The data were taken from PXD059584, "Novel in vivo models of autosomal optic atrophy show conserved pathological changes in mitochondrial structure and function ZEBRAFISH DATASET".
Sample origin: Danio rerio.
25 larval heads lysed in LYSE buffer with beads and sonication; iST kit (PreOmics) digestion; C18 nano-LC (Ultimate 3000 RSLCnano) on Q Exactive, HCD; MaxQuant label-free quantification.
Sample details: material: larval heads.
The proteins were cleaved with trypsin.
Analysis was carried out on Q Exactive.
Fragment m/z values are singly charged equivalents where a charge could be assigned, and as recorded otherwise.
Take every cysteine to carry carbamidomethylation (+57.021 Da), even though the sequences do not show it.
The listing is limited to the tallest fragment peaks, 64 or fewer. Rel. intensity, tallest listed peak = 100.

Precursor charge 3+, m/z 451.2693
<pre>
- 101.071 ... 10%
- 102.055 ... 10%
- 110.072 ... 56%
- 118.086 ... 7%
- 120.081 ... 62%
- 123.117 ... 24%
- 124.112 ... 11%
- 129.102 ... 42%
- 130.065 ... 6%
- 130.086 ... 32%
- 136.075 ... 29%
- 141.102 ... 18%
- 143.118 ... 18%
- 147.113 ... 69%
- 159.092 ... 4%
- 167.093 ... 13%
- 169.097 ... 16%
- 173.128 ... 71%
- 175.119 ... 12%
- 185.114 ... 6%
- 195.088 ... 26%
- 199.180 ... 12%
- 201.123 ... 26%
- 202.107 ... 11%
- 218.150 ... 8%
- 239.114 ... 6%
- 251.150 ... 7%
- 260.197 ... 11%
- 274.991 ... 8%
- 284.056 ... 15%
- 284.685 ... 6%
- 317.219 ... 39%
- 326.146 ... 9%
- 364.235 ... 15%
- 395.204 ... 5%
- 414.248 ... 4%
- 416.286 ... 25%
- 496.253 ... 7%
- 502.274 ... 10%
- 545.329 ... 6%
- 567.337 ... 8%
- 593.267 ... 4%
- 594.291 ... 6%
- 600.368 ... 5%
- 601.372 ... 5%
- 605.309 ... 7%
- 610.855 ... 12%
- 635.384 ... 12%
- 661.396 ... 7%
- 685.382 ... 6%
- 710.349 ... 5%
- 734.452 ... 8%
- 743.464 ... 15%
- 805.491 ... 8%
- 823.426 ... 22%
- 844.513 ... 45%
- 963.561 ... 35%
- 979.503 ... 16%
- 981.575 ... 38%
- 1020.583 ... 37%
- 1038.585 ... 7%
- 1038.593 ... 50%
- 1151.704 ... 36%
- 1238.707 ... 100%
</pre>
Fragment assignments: 147.113 = y1 | 260.197 = y2 | 317.219 = y3 | 416.286 = y4 | 743.464 = y7 | 844.513 = y8 | 981.575 = y9 | 1038.593 = y10 | 1238.707 = y12 | 201.123 = b2 | 823.426 = b8 | 129.102 = y1-H2O | 130.086 = y1-NH3 | 414.248 = y8-NH3++ | 963.561 = y9-H2O | 1020.583 = y10-H2O | 567.337 = y11-H2O++ | 610.855 = y12-H2O++ | 173.128 = a2 | 167.093 = int(GH-CO) | 195.088 = int(GH) | 239.114 = int(HT) | 395.204 = int(SLGH) | 110.072 = immonium H
Top candidate: ISLGHTDVLVGIK (near certain, 99%)
Modifications: none | Calculated monoisotopic mass: 1350.7871 Da | Error: -0.8 ppm | Share of listed intensity explained: 62% | Cleavages seen: 11 of 12 | From protein: Exosome component 7 (exosc7, Q561W8) | Species: Danio rerio | Measured neutral mass: 1350.786 Da | Residues the ladder does not order: D7-V8